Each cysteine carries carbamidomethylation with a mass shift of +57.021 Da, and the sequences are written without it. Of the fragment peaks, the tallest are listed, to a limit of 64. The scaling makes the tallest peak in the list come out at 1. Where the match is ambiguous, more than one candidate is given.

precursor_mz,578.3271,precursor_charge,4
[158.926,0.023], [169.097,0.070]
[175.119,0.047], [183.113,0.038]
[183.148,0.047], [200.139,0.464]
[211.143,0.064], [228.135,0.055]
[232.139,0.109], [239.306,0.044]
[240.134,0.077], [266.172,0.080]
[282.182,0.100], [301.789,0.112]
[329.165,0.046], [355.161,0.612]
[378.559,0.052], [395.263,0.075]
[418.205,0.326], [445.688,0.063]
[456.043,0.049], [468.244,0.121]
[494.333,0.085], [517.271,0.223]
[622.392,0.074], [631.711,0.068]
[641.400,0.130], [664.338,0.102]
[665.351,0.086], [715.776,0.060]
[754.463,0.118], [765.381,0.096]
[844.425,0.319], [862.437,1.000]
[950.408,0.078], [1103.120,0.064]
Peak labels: 169.10 = internal-PA, 175.12 = y1, 183.15 = internal-LP-CO, 200.14 = a2, 211.14 = internal-LP, 228.14 = b2, 232.14 = y2, 240.13 = internal-PAA, 282.18 = internal-PIA, 355.16 = internal-PAAD, 395.26 = internal-LPIA, 418.21 = y4, 468.24 = internal-PAADI, 494.33 = internal-PIALV, 517.27 = y5, 622.39 = b6, 641.40 = internal-PIALVF, 664.34 = y6, 665.35 = y13 2+, 765.38 = y7, 844.43 = y8-H2O, 862.44 = y8
Proposed sequence: NLPIALVFLPAADIPTFVGEGR - high, 90%
Backbone bonds with an ion: 10 of 21
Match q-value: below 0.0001
Species: Sordaria macrospora
Residues whose order the peaks leave open: N1-L2, P3-L6, V7-L9, P10-I14, G19-E20

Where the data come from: Taxon: Sordaria macrospora. Sample conditions: strain: R19027 (wild type); genotype: wild type; genome: PRJNA391581; material: mycelium; time: 7 days; medium: BMM liquid medium; method: trypsin digestion, pH 8. The protein sample was treated with trypsin for digestion.